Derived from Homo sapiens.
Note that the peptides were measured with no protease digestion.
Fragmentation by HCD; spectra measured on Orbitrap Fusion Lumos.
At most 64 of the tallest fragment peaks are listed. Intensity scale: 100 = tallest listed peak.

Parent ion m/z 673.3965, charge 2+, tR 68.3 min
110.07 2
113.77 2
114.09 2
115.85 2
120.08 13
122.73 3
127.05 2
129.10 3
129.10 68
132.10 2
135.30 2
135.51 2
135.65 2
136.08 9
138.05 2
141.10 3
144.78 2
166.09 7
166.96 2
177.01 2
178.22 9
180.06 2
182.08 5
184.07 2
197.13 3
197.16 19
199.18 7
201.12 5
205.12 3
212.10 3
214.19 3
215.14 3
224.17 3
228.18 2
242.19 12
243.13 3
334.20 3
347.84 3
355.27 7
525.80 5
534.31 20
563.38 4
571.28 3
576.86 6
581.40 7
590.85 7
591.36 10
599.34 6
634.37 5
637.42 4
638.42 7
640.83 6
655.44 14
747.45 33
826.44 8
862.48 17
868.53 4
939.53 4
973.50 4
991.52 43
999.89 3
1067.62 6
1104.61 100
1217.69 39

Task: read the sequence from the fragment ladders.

With a charge of 2+, the precursor at m/z 673.3965 amounts to 1344.778 Da as a neutral molecule.

From the C-terminus, the y series, with water plus one proton (19.018) as its origin:
y1 166.09: +147.07 = F
y 634.37: +468.28 = an unread stretch
y 747.45: +113.08 = L/I
y 862.48: +115.03 = D
y 991.52: +129.04 = E
y 1104.61: +113.09 = L/I
y 1217.69: +113.08 = L/I
Remainder from the last y ion to MH+: 128.10 = K

b series, N-terminal end first, starting from the mass of a proton (1.007):
b2 242.19: +241.18 = a gap, perhaps K + L/I
b3 355.27: +113.08 = L/I
b5 599.34: +244.07 = a gap, perhaps D + E, or M(+15.99) + P
b7 868.53: +269.19 = a gap, perhaps L/I + R
b9 1067.62: +199.09 = a gap, perhaps A + Q
Between the last b ion and the whole peptide (MH+ - H2O): 260.16 = a gap, perhaps F + L/I

b 868.53 plus y 634.37 differs from the neutral mass plus two protons by 156.11 = R
b 1067.62 plus y 166.09 differs from the neutral mass plus two protons by 113.08 = L/I

From these steps alone: KLLEDLR<199.09>LF. L = Leu or Ile.

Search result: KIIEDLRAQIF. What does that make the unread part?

199.09 = AQ (calculated 199.096)
Whole peptide: calculated 1344.777 Da, measured 1344.778.

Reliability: very strong, 99%
Peak annotations: 166.09 is y1, 634.37 is y5, 747.45 is y6, 862.48 is y7, 991.52 is y8, 1104.61 is y9, 1217.69 is y10, 242.19 is b2, 355.27 is b3, 599.34 is b5, 868.53 is b7, 1067.62 is b9, 534.31 is b9^2, 590.85 is b10^2, 973.50 is y8-H2O, 224.17 is b2-H2O, 525.80 is b9-NH3^2, 214.19 is a2, 215.14 is int(IE-CO), 243.13 is int(IE), 120.08 is F immonium, 591.36 is b10^2 13C